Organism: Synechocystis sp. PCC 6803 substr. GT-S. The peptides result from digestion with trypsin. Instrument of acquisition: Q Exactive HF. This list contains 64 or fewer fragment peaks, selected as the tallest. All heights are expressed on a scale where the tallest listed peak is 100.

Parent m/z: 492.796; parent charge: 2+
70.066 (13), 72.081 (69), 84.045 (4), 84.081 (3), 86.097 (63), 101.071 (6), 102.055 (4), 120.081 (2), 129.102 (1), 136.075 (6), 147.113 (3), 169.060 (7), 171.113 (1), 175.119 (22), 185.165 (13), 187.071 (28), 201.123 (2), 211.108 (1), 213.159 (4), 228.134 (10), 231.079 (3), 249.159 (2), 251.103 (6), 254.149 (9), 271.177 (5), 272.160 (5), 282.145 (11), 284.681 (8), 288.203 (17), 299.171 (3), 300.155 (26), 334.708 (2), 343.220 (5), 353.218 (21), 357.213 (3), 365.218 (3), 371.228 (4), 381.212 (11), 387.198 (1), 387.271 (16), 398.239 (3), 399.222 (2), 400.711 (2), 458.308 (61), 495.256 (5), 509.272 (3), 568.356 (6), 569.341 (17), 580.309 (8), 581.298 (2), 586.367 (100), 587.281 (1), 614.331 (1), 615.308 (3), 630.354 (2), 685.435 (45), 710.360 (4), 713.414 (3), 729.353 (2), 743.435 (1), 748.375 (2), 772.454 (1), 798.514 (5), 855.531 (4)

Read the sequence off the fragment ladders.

The precursor's neutral mass is 983.577 Da, given m/z 492.796 and charge 2+.

y series read C-terminus first; origin at water plus a proton (19.018):
y1 175.119: +156.101 = R
y2 288.203: +113.084 = L/I
y3 387.271: +99.068 = V
y4 458.308: +71.037 = A
y5 586.367: +128.059 = Q
y6 685.435: +99.068 = V
y7 798.514: +113.079 = L/I
Delta mass, final y ion to intact peptide (MH+): 186.07 = a gap that fits W, or A + D, or E + G (order open)

b ions in order from the N-terminus, measured from a proton (1.007):
b 187.071: +186.064 = a gap that fits W, or A + D, or E + G (order open)
b 300.155: +113.084 = L/I
b 399.222: +99.067 = V

Putting the steps together: [186.064]LVQAVLR. This is not a full sequence. L stands for leucine or isoleucine, which have the same mass.

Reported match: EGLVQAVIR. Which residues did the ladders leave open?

186.064: EG, 186.064 by calculation
Whole peptide: calculated 983.576 Da, measured 983.577.

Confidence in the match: 0.99
Annotation:
- 586.367: y5
- 72.081: immonium V
- 86.097: immonium L/I
- 458.308: y4
- 685.435: y6
- 187.071: b2
- 300.155: b3
- 175.119: y1
- 569.341: y5-NH3
- 288.203: y2
- 387.271: y3
- 185.165: int(LV-CO)
- 282.145: b3-H2O
- 381.212: b4-H2O
- 228.134: int(VQ)
- 580.309: b6-H2O
- 169.060: b2-H2O
- 101.071: immonium Q
- 343.220: y6^2+
- 271.177: y2-NH3
- 272.160: a3
- 798.514: y7
- 213.159: int(LV)
- 102.055: a1
- 371.228: a4
- 84.045: immonium E-H2O
- 398.239: int(GLVQ)
- 299.171: int(VQA)
- 509.272: b5-H2O
- 581.298: b6-NH3
- 334.708: y6-NH3^2+
- 399.222: b4
- 171.113: int(GL)